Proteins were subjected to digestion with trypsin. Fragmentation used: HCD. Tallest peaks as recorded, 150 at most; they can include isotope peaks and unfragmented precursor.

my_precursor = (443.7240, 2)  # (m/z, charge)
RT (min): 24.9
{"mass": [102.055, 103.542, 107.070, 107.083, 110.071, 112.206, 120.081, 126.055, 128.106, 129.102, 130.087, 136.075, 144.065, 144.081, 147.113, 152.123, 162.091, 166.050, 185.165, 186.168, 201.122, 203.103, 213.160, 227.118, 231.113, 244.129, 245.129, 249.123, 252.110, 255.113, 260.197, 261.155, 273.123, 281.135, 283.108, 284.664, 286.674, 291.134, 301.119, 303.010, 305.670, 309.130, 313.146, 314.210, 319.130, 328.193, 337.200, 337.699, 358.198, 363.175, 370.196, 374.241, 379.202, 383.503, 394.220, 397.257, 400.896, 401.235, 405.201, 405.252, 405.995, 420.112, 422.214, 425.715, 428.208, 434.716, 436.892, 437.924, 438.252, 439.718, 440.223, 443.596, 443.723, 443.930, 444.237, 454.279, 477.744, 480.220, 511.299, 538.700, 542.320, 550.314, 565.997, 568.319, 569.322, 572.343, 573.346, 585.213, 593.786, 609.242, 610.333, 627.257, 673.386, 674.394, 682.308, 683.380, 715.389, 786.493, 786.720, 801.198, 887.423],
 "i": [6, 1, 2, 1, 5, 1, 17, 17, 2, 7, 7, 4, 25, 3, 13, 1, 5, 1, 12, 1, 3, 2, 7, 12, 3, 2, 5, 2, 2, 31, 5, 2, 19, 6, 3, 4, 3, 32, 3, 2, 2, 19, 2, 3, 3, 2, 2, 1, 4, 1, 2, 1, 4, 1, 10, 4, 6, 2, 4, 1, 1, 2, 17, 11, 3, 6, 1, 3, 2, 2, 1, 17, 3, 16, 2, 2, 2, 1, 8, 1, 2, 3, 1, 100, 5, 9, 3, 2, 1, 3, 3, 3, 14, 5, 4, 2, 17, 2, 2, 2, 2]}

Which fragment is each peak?
147.113: y1, 260.197: y2, 397.257: y3, 454.279: y4, 511.299: y5, 568.319: y6, 284.664: y6++, 715.389: y7, 358.198: y7++, 319.130: b2, 627.257: b6, 129.102: y1-H2O, 130.087: y1-NH3, 301.119: b2-H2O, 609.242: b6-H2O, 144.065: a1, 291.134: a2, 434.716: p-H2O++, 443.723: p++, 252.110: int GGH, 309.130: int GGGH, 102.055: immonium E, 110.071: immonium H, 120.081: immonium F, 569.322: y6 13C

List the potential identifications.
* [+42.0106]-EFGGGHIK (99%)

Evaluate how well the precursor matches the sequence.
m/z (calc) = 443.7245; error = -1.1 ppm.

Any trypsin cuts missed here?
No.

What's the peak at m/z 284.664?
m/z 284.664 corresponds to y6++, i.e. the last 6 residues (GGGHIK), charge 2+.